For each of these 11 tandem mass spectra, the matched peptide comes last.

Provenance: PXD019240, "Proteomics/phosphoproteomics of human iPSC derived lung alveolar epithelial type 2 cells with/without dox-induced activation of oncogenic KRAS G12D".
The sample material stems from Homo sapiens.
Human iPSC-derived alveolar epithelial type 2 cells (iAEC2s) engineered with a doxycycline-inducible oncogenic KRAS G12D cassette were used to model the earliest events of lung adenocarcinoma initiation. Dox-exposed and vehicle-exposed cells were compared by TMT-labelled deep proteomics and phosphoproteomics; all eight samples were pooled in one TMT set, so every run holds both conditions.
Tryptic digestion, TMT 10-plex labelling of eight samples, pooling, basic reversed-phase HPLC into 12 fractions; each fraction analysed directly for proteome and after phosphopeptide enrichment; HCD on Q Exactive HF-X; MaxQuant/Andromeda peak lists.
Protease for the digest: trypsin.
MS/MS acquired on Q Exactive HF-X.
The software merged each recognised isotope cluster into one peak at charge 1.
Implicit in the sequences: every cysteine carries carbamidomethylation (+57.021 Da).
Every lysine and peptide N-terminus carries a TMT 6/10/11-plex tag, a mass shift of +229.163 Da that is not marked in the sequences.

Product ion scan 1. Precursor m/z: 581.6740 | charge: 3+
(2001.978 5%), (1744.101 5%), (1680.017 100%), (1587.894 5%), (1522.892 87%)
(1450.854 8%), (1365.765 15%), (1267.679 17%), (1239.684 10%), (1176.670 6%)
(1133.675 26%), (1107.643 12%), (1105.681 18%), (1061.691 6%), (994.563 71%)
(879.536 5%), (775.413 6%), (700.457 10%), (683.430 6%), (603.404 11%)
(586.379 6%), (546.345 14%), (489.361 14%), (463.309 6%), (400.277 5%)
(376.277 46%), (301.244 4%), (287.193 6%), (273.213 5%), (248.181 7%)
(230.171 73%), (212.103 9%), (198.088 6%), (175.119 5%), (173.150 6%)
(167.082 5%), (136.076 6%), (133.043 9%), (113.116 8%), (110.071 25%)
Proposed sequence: GLFKGGDM[Oxidation]SK - highly likely
Molecular formula: C69[13C]12H134N15[15N]3O21S | Calculated mass: 1742.0005 Da | Precursor error: -0.2 ppm | Matched intensity: 29% | Backbone bonds with an ion: 5 of 9 | Order not shown by the fragments: F3-D7
Fragment annotation:
  230.171 tag ion
  287.193 b1
  376.277 y1
  400.277 b2
  463.309 y2
  546.345 y3-CH4SO
  775.413 y6-CH4SO
  1105.681 a7
  1133.675 b7

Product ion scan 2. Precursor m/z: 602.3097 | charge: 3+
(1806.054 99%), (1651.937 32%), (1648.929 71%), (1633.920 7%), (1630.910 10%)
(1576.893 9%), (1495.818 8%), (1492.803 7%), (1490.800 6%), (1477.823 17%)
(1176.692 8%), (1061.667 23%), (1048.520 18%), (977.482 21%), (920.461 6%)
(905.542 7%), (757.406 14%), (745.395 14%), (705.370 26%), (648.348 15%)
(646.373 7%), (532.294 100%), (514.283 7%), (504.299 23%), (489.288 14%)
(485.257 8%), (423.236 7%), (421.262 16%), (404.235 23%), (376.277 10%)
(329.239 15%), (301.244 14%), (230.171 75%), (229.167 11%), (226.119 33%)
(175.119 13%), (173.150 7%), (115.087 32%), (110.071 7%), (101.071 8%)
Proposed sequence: SSQPQAGSQGPQTFR - almost certain
Molecular formula: C73[13C]4H122N23[15N]O26 | Calculated mass: 1803.9067 Da | Precursor error: +0.3 ppm | Matched intensity: 42% | Backbone bonds with an ion: 9 of 14 | Order not shown by the fragments: S1-S2, P4-Q5, S8-Q9, P11-Q12, T13-F14
Fragment annotation:
  101.071 Q immonium
  175.119 y1
  230.171 tag ion
  404.235 b2
  423.236 y3
  504.299 a3
  514.283 b3-H2O
  532.294 b3
  648.348 y5
  705.370 y6
  757.406 b5
  920.461 y8
  977.482 y9
  1048.520 y10

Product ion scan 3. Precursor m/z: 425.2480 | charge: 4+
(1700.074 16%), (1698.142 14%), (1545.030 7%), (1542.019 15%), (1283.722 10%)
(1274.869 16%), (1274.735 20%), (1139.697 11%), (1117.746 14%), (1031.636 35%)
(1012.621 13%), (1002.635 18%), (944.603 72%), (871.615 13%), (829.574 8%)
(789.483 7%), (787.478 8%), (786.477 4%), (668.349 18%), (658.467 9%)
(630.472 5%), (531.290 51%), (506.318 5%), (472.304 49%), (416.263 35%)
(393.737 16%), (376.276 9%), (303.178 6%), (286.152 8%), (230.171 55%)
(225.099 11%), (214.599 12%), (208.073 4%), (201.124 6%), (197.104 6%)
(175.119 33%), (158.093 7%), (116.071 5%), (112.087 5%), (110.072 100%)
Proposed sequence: AKLGDSHDLQR - almost certain
Molecular formula: C67[13C]8H126N20[15N]2O22 | Calculated mass: 1696.9626 Da | Precursor error: +0.2 ppm | Matched intensity: 54% | Backbone bonds with an ion: 7 of 10 | Order not shown by the fragments: A1-K2, L3-D5
Fragment annotation:
  110.072 H immonium
  112.087 R-NH3 immonium
  158.093 y1-NH3
  175.119 y1
  197.104 int. SH-CO
  225.099 int. SH
  230.171 tag ion
  286.152 y2-NH3
  303.178 y2
  416.263 y3
  472.304 b5++
  531.290 y4
  630.472 a2
  658.467 b2
  668.349 y5
  1012.621 b6-H2O

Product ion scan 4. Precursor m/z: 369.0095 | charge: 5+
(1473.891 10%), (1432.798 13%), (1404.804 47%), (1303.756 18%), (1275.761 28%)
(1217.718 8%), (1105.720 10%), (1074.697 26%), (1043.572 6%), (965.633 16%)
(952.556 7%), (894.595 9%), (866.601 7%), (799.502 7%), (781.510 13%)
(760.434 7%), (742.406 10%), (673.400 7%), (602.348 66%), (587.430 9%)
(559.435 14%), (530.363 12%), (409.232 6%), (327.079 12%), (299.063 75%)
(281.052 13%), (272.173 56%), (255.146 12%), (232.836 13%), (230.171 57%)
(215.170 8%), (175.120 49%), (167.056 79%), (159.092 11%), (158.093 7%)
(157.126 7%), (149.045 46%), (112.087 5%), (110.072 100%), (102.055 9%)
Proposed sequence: RTDWTGKEHPR - almost certain
Molecular formula: C75[13C]8H131N23[15N]2O22 | Calculated mass: 1840.0110 Da | Precursor error: +0.1 ppm | Matched intensity: 54% | Backbone bonds with an ion: 6 of 10 | Order not shown by the fragments: R1-D3, W4-T5, G6-K7
Fragment annotation:
  102.055 E immonium
  110.072 H immonium
  112.087 R-NH3 immonium
  158.093 y1-NH3
  159.092 W immonium
  175.120 y1
  230.171 tag ion
  255.146 y2-NH3
  272.173 y2
  409.232 y3
  602.348 b3
  952.556 y6
  1275.761 a7
  1303.756 b7
  1404.804 a8
  1432.798 b8

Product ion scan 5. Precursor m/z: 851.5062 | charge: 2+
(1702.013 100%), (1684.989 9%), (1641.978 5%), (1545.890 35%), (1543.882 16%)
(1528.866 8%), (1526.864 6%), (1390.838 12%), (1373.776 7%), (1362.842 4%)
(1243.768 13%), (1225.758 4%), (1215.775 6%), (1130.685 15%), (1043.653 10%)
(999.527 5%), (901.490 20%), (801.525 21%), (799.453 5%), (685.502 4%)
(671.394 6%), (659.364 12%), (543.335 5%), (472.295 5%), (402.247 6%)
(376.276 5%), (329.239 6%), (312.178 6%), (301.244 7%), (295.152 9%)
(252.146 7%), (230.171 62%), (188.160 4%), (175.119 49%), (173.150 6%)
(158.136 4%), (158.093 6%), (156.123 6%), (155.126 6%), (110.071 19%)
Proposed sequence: VKDLESLFHR - almost certain
Molecular formula: C72[13C]8H130N18[15N]2O20 | Calculated mass: 1700.9979 Da | Precursor error: -0.1 ppm | Matched intensity: 72% | Backbone bonds with an ion: 7 of 9 | Order not shown by the fragments: K2-D3, L4-E5
Fragment annotation:
  110.071 H immonium
  158.093 y1-NH3
  175.119 y1
  230.171 tag ion
  295.152 y2-NH3
  301.244 a1
  312.178 y2
  329.239 b1
  659.364 y5
  801.525 b3
  901.490 y7
  1043.653 b5
  1130.685 b6
  1215.775 a7
  1225.758 b7-H2O
  1243.768 b7
  1362.842 a8
  1373.776 y9
  1390.838 b8
  1702.013 p

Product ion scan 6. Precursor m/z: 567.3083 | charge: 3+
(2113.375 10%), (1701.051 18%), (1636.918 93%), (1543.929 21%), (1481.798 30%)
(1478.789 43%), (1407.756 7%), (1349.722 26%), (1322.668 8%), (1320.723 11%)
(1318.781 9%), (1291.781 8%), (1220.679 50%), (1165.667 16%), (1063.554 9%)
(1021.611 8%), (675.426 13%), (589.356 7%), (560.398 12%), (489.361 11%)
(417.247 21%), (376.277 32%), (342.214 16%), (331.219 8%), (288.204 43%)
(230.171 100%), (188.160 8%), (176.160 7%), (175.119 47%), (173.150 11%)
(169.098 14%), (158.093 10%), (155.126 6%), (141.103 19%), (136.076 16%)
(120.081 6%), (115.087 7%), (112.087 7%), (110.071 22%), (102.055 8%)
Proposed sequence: TFKEGM[Oxidation]DELR - almost certain
Molecular formula: C68[13C]8H124N16[15N]2O23S | Calculated mass: 1698.9017 Da | Precursor error: +0.8 ppm | Matched intensity: 32% | Backbone bonds with an ion: 5 of 9 | Order not shown by the fragments: F2-G5, M6-D7
Fragment annotation:
  102.055 E immonium
  112.087 R-NH3 immonium
  120.081 F immonium
  158.093 y1-NH3
  175.119 y1
  230.171 tag ion
  288.204 y2
  331.219 b1
  417.247 y3
  1021.611 b5

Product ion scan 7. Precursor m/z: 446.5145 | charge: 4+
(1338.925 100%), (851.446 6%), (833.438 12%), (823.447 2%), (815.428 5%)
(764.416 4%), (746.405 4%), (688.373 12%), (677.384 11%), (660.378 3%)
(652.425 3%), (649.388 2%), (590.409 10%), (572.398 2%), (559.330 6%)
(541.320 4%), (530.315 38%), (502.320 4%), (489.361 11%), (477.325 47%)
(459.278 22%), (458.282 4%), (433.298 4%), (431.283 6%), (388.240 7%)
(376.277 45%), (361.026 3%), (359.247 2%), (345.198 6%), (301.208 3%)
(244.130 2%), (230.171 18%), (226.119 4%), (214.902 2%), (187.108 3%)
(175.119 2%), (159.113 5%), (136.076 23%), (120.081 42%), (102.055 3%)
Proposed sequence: ASAAFSSVGSVITK - almost certain
Molecular formula: C74[13C]8H137N17[15N]2O24 | Calculated mass: 1782.0293 Da | Precursor error: -0.2 ppm | Matched intensity: 61% | Backbone bonds with an ion: 10 of 13 | Order not shown by the fragments: V8-V11
Fragment annotation:
  120.081 F immonium
  159.113 int. SV-CO
  187.108 int. SV
  226.119 int. SVG-H2O
  230.171 tag ion
  244.130 int. SVG
  301.208 b1
  359.247 y1-NH3
  376.277 y1
  388.240 b2
  431.283 a3
  459.278 b3
  477.325 y2
  502.320 a4
  530.315 b4
  572.398 y3-H2O
  590.409 y3
  649.388 a5
  677.384 b5
  746.405 b6-H2O
  764.416 b6
  833.438 b7-H2O
  851.446 b7

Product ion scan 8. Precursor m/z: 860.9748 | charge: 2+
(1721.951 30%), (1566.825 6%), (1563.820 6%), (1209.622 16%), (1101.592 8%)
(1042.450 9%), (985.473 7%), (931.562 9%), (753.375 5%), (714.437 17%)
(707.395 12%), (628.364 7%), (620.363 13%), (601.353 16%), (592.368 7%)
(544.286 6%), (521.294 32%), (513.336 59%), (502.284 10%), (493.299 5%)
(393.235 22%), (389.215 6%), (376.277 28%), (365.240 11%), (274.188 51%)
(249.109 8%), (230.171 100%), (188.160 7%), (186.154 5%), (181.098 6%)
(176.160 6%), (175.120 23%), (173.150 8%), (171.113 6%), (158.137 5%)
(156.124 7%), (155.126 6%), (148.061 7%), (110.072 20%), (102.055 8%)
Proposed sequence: YQVSWSLDHK - almost certain
Molecular formula: C74[13C]8H123N17[15N]2O21 | Calculated mass: 1719.9350 Da | Precursor error: +0.0 ppm | Matched intensity: 52% | Backbone bonds with an ion: 7 of 9 | Order not shown by the fragments: W5-L7
Fragment annotation:
  110.072 H immonium
  230.171 tag ion
  365.240 a1
  376.277 y1
  393.235 b1
  493.299 a2
  513.336 y2
  521.294 b2
  592.368 a3
  620.363 b3
  628.364 y3
  707.395 b4
  1101.592 y7

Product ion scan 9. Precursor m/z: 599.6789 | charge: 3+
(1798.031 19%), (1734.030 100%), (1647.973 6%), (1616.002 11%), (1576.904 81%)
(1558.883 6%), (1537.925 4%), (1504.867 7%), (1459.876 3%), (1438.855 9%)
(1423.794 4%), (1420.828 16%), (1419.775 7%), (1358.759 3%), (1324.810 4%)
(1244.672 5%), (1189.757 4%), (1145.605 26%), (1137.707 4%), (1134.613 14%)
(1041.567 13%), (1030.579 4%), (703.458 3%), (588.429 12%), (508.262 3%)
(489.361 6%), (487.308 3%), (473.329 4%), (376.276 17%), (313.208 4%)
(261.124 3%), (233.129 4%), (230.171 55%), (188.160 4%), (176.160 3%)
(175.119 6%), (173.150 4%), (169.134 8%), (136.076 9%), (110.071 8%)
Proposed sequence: M[Oxidation]ACKEDVLK - highly likely
Molecular formula: C69[13C]12H140N15[15N]3O22S2 | Calculated mass: 1796.0145 Da | Precursor error: +0.2 ppm | Matched intensity: 29% | Backbone bonds with an ion: 6 of 8 | Order not shown by the fragments: A2-C3, K4-E5
Fragment annotation:
  230.171 tag ion
  376.276 y1
  489.361 y2
  588.429 y3
  703.458 y4
  1030.579 b5-CH4SO
  1145.605 b6-CH4SO
  1189.757 y6
  1244.672 b7-CH4SO
  1420.828 y8

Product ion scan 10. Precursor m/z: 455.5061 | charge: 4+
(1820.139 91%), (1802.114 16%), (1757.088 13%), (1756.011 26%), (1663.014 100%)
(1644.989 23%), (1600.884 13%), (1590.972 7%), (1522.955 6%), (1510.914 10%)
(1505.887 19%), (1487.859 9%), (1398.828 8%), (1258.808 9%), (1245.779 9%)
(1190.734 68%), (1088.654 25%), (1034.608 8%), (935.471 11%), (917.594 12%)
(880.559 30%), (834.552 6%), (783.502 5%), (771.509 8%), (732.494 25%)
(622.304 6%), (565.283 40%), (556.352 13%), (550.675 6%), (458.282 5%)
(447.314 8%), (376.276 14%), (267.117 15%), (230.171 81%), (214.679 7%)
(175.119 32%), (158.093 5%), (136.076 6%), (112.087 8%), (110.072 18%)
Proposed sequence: YGDGPRPPKM[Oxidation]AR - highly likely
Molecular formula: C74[13C]8H133N21[15N]2O21S | Calculated mass: 1817.9976 Da | Precursor error: -1.3 ppm | Matched intensity: 34% | Backbone bonds with an ion: 3 of 11 | Order not shown by the fragments: Y1-D3, P5-A11
Fragment annotation:
  112.087 R-NH3 immonium
  136.076 Y immonium
  158.093 y1-NH3
  175.119 y1
  230.171 tag ion
  565.283 b3
  622.304 b4
  783.502 y5-CH4SO
  880.559 y6-CH4SO
  1190.734 y9-CH4SO

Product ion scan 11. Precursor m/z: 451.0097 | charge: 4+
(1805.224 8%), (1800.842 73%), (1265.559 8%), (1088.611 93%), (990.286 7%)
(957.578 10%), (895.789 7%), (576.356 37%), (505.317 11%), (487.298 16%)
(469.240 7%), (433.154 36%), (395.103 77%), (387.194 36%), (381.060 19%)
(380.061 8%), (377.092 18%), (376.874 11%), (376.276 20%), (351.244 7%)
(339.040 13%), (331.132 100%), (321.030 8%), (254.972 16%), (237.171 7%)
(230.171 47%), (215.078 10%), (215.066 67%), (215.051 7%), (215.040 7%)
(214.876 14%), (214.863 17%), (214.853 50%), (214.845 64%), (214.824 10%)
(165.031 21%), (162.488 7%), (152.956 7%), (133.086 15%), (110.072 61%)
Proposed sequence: AGSGKNDHAEK - almost certain
Molecular formula: C68[13C]12H132N19[15N]3O24 | Calculated mass: 1800.0098 Da | Precursor error: -0.1 ppm | Matched intensity: 27% | Backbone bonds with an ion: 5 of 10 | Order not shown by the fragments: A1-N6
Fragment annotation:
  110.072 H immonium
  230.171 tag ion
  376.276 y1
  487.298 b6++
  505.317 y2
  576.356 y3
  1088.611 b7